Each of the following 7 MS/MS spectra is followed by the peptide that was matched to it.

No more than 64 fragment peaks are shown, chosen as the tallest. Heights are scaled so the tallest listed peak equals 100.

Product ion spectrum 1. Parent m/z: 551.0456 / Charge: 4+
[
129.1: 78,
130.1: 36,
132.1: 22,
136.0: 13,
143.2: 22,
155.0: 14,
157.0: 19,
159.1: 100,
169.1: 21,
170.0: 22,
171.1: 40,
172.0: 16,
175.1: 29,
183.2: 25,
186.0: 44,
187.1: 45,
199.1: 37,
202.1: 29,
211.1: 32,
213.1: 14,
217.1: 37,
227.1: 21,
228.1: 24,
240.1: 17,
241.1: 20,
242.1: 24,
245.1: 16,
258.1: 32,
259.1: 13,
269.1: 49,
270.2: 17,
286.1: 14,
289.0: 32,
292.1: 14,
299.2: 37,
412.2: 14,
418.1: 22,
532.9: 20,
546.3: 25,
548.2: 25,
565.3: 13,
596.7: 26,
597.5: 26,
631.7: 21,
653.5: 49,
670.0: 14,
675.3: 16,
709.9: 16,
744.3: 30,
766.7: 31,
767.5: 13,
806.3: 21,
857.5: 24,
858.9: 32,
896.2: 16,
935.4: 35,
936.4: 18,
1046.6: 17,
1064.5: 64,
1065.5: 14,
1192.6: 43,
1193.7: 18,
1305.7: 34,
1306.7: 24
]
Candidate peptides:
1. LNSGLGQLILKEEMEKENR (confidence 99%)
Elemental formula: C93H161N27O32S; Cleavages seen: 14 of 18; Neutral mass: 2200.153 Da
Matched peaks: y8 = 1064.5; y10²⁺ = 653.5; y9 = 1192.6; y7 = 935.4; y10 = 1305.7; b2-NH3 = 211.1; y2 = 289.0; y14²⁺ = 858.9; y12²⁺ = 766.7; y1 = 175.1; y9²⁺ = 596.7; y4 = 546.3; b2 = 228.1; y10 iso1 = 1306.7; y3 = 418.1; y6 = 806.3; y8²⁺ = 532.9; y7 iso1 = 936.4; y9 iso1 = 1193.7; y5 = 675.3; y11²⁺ = 709.9; y8 iso1 = 1065.5

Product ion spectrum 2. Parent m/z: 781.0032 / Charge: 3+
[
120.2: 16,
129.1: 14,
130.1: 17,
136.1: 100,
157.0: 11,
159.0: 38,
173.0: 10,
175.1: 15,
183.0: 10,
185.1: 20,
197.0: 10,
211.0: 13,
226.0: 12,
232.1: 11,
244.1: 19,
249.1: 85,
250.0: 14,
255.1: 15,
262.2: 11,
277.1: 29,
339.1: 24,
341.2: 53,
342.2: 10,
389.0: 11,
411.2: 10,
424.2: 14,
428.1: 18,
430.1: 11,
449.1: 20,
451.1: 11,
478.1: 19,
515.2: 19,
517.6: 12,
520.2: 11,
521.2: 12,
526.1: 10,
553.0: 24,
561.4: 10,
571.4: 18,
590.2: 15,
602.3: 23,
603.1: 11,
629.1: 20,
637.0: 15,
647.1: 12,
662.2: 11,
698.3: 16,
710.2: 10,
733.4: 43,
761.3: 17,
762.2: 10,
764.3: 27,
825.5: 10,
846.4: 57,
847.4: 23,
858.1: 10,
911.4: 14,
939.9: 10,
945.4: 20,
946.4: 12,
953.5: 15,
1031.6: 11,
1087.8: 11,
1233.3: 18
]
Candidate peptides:
1. APC[Carbamidomethyl]TC[Carbamidomethyl]GGGDNDQYVLMSSPVGR (confidence 99%)
Elemental formula: C94H149N29O35S3; Cleavages seen: 13 of 21; Neutral mass: 2339.988 Da
Matched peaks: imm(Y) = 136.1; y8 = 846.4; y7 or y13²⁺ = 733.4; b11²⁺ = 553.0; y8 iso1 = 847.4; y6 = 602.3; y9 = 945.4; y5 = 515.2; y4 = 428.1; b12 = 1233.3; b8 = 761.3; y1 = 175.1; b5 = 590.2; y9 iso1 = 946.4; b6 = 647.1; y6 iso1 = 603.1; b4 = 430.1; y2 = 232.1; y1-H2O = 157.0; b8 iso1 = 762.2

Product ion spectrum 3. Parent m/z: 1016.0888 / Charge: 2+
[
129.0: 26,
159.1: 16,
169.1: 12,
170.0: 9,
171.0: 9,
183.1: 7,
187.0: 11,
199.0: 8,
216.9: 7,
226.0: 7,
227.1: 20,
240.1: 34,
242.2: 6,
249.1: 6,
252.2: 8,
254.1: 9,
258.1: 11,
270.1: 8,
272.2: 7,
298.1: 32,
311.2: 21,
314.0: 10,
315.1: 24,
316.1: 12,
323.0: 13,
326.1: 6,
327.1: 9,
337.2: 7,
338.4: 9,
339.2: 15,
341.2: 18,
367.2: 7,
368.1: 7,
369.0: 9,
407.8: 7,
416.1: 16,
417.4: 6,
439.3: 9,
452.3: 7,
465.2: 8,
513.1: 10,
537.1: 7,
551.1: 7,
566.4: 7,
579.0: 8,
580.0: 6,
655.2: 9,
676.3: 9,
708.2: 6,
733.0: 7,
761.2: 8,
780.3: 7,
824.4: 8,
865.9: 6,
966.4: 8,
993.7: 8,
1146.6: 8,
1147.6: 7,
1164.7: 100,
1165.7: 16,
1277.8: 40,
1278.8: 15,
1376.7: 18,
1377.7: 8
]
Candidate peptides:
1. WKTPAAVLPTPVAVSQPIR (confidence 90%)
Elemental formula: C95H155N25O24; Cleavages seen: 6 of 18; Neutral mass: 2030.163 Da
Matched peaks: y11 = 1164.7; y12 = 1277.8; b2-NH3 = 298.1; b2 = 315.1; y13 = 1376.7; b3 = 416.1; y11 iso1 = 1165.7; y12 iso1 = 1278.8; b4 or y4 = 513.1; b6 = 655.2; y9 = 966.4; y11-H2O = 1146.6; y13 iso1 = 1377.7; y2-H2O = 270.1; y3-H2O = 367.2; b5-H2O = 566.4

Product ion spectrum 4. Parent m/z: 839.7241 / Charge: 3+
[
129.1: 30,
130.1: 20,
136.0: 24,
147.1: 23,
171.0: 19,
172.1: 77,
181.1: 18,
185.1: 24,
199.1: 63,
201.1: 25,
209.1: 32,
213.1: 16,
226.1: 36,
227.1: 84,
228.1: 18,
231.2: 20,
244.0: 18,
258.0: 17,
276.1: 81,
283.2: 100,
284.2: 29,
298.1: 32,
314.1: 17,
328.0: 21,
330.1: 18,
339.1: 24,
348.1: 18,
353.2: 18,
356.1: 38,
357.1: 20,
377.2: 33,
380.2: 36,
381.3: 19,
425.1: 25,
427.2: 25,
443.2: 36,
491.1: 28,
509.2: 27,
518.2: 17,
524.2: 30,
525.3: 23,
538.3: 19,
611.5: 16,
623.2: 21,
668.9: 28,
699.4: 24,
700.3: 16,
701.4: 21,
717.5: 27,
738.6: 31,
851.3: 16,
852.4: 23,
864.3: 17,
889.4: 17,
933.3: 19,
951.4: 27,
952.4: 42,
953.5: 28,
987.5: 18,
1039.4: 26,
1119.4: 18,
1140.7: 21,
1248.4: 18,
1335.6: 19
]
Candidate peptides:
1. EPPGQPEESPEAETSTLDVFTEK (confidence 99%)
Elemental formula: C108H165N25O44; Cleavages seen: 14 of 22; Neutral mass: 2516.150 Da
Matched peaks: b2 = 227.1; y2 = 276.1; a2 = 199.1; y8 = 952.4; y3 = 377.2; b2-H2O = 209.1; y4 = 524.2; y1-H2O = 129.1; b5-H2O = 491.1; y8 iso1 = 953.5; b9 = 951.4; b5 = 509.2; y9 = 1039.4; y1 = 147.1; y5 = 623.2; y10 = 1140.7; b9-H2O = 933.3; b12 = 1248.4; b8 = 864.3; y7 = 851.3

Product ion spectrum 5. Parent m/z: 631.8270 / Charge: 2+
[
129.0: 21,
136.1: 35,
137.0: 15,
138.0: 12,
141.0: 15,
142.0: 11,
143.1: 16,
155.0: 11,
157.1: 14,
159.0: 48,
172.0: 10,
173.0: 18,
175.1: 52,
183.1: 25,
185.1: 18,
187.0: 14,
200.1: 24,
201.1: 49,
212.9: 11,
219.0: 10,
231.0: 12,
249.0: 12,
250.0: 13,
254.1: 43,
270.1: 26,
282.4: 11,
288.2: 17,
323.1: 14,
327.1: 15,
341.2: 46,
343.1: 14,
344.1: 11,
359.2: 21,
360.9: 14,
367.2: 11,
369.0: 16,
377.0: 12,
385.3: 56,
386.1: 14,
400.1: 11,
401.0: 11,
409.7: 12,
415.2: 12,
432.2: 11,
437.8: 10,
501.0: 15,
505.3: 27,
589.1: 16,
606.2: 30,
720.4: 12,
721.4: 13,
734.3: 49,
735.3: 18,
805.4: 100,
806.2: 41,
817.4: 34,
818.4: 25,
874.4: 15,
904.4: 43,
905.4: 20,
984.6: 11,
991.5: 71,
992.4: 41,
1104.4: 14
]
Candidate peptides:
1. ASLSVAQTGSWR (confidence 99%)
Elemental formula: C54H87N17O18; Cleavages seen: 8 of 11; Neutral mass: 1261.639 Da
Matched peaks: y7 = 805.4; y9 = 991.5; y1 = 175.1; y6 = 734.3; b4-H2O = 341.2; y8 = 904.4; b3-H2O = 254.1; y9 iso1 = 992.4; y5 = 606.2; y4 = 505.3; b4 = 359.2; y8 iso1 = 905.4; y6 iso1 = 735.3; a10 = 874.4; b2-H2O = 141.0; y1-H2O = 157.1; y2-H2O = 343.1; y10 = 1104.4

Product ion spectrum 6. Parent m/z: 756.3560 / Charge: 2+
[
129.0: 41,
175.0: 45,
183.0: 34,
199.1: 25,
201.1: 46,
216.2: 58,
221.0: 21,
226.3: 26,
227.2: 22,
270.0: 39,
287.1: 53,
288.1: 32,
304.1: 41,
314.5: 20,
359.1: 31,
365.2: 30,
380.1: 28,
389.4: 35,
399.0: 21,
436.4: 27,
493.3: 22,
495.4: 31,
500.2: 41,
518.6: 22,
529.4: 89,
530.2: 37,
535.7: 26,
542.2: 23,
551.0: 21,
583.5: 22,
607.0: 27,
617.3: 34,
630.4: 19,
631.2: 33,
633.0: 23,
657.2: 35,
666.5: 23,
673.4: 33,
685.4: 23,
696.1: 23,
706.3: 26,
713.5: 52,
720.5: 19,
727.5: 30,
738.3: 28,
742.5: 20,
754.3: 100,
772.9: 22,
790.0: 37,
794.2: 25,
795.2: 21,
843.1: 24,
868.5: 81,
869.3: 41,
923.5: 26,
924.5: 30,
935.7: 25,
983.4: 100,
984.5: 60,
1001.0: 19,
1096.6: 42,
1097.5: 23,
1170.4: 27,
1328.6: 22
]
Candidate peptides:
1. EASQIDNPQPQER (confidence 99%)
Elemental formula: C61H98N20O25; Cleavages seen: 9 of 12; Neutral mass: 1510.697 Da
Matched peaks: y6 = 754.3; y8 = 983.4; y4 = 529.4; y7 = 868.5; y8 iso1 = 984.5; b2 = 201.1; y1 = 175.0; y9 = 1096.6; y7 iso1 = 869.3; y2 = 304.1; b3-H2O = 270.0; y4 iso1 = 530.2; y5 = 657.2; b2-H2O = 183.0; y9 iso1 = 1097.5; b4-NH3 = 399.0

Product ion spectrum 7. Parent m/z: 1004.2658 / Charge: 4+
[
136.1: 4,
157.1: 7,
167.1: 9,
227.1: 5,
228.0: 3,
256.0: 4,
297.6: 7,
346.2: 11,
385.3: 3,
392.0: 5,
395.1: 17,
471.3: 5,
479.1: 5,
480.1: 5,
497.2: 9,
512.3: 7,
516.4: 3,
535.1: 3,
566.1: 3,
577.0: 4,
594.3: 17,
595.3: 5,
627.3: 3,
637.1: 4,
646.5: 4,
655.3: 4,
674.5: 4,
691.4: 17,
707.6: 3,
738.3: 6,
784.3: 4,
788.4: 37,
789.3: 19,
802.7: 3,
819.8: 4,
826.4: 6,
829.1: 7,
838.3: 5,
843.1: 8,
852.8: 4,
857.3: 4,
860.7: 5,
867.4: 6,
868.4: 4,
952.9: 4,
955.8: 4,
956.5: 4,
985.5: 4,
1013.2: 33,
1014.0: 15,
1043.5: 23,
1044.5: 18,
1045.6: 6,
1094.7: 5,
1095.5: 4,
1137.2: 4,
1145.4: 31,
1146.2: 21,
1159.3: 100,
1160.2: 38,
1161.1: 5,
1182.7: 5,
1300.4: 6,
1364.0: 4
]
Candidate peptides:
1. RLLEPEEPGLSRPPLPQDYEPPSQSSAPSAPPPPPQR (confidence 90%)
Elemental formula: C178H277N49O57; Cleavages seen: 12 of 36; Neutral mass: 4013.034 Da
Matched peaks: b20²⁺ = 1159.3; y7 = 788.4; b18²⁺ = 1013.2; y10 = 1043.5; y7 iso1 = 789.3; y10 iso1 = 1044.5; y5 = 594.3; y7²⁺ = 395.1; y6 = 691.4; y6²⁺ = 346.2; y4 = 497.2; b15²⁺ = 843.1; y1-H2O = 157.1; b4 = 512.3; b7 = 867.4; b6 = 738.3; y5 iso1 = 595.3; b19²⁺ = 1094.7; b7 iso1 = 868.4; imm(Y) = 136.1

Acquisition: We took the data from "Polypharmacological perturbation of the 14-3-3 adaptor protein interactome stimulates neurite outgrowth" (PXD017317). Sample from Rattus norvegicus. E18 rat cortical neurons (7 DIV) lysed; GST-14-3-3ε WT or K49E pull-down with FC-A, FC-NCPC or ethanol; acid elution, tryptic digestion, StageTip desalting; nanoLC Orbitrap Fusion DDA, HCD, ion-trap MS2. Proteins were digested with trypsin. MS used: Orbitrap Fusion. Low-resolution MS/MS; allow 0.5 m/z on fragment masses.